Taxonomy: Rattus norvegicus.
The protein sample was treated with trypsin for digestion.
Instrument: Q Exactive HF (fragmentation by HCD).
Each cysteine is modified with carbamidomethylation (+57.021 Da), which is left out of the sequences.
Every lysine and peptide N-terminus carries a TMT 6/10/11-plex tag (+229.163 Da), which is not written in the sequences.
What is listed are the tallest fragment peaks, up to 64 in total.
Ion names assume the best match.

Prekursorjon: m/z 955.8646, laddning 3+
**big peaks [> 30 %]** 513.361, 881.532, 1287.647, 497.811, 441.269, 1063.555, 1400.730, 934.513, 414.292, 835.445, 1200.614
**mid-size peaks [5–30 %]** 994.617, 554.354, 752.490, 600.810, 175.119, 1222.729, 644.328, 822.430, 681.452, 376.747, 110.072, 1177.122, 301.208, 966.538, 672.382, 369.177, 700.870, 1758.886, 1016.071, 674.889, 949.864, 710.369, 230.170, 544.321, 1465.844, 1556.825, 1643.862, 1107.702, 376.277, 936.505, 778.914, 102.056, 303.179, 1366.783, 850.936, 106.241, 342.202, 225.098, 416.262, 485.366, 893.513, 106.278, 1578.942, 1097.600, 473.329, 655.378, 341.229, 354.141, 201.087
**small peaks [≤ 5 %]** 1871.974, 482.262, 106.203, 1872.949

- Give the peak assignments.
  immonium E	102.056
immonium H	110.072
y1+	175.119
AE internal	201.087
SH internal	225.098
intact tag	230.170
b1+	301.208
y2+	303.179
LLD internal	342.202
SHE internal	354.141
PAAE internal	369.177
b2+	414.292
y3+	416.262
PAAEL internal	482.262
a3+	485.366
b3+	513.361
y4+	544.321
y9++	600.810
y10++	644.328
y5+	672.382
b5+	681.452
y11++	700.870
b6+	752.490
y13++	778.914
y14++	822.430
y6+	835.445
b7+	881.532
y7+	934.513
p-H2O+++	949.864
b17++	966.538
b8+	994.617
b18++	1016.071
y8+	1063.555
b19++	1097.600
b9+	1107.702
y21++	1177.122
y9+	1200.614
b10+	1222.729
y10+	1287.647
b12+	1366.783
y11+	1400.730
b13+	1465.844
y13+	1556.825
b14+	1578.942
y14+	1643.862
y15+	1758.886
y16+	1871.974

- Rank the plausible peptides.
  ALVPAAELLDSGVISHEVYQQLQR (prob. 0.99)

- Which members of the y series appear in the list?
  y1, y2, y3, y4, y5, y6, y7, y8, y9, y10, y11, y13, y14, y15, y16 and y21.